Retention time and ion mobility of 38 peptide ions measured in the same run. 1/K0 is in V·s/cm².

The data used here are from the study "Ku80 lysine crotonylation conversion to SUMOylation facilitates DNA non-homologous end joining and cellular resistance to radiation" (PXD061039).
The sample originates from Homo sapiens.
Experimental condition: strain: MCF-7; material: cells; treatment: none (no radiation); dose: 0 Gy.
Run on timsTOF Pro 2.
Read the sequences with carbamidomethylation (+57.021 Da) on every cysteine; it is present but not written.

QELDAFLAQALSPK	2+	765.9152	72.3	1.068
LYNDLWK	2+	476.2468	32.2	0.822
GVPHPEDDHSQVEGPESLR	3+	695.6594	15.3	0.868
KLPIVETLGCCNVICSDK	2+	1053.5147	46.9	1.220
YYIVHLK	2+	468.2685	18.5	0.852
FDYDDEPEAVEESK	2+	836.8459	28.0	1.051
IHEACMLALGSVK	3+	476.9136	29.4	0.792
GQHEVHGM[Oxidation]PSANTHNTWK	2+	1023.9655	5.8	1.154
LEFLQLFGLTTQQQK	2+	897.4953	81.7	1.136
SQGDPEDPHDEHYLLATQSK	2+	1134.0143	17.0	1.222
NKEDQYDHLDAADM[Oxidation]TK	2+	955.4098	7.6	1.113
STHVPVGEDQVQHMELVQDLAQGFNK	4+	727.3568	58.0	0.995
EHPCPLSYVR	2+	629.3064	17.8	0.941
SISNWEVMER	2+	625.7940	33.4	0.941
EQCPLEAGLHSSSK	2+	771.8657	11.4	1.061
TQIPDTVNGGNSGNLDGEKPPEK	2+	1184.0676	19.7	1.235
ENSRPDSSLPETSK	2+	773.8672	6.5	1.028
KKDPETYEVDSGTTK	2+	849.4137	5.4	1.048
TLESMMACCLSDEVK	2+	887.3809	56.1	1.099
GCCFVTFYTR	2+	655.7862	39.7	0.963
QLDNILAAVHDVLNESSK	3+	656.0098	77.6	0.930
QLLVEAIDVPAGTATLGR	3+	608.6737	64.1	0.939
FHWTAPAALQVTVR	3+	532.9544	49.0	0.809
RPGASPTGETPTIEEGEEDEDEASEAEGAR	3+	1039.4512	25.1	1.012
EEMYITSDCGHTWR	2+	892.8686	24.9	1.109
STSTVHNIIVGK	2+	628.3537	10.5	0.964
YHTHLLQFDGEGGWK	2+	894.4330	32.3	1.116
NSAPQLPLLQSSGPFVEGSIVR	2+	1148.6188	75.5	1.266
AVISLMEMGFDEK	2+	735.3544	64.8	1.028
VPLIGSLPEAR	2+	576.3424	45.6	0.928
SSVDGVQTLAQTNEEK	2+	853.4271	20.5	1.092
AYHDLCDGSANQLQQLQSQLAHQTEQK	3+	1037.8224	45.1	1.058
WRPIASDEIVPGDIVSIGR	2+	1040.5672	62.1	1.229
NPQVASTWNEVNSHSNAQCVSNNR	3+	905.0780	21.5	0.964
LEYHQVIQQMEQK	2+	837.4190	29.8	1.111
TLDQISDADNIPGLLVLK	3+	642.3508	76.5	0.923
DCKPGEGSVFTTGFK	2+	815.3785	29.0	1.051
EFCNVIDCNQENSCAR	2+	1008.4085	23.9	1.146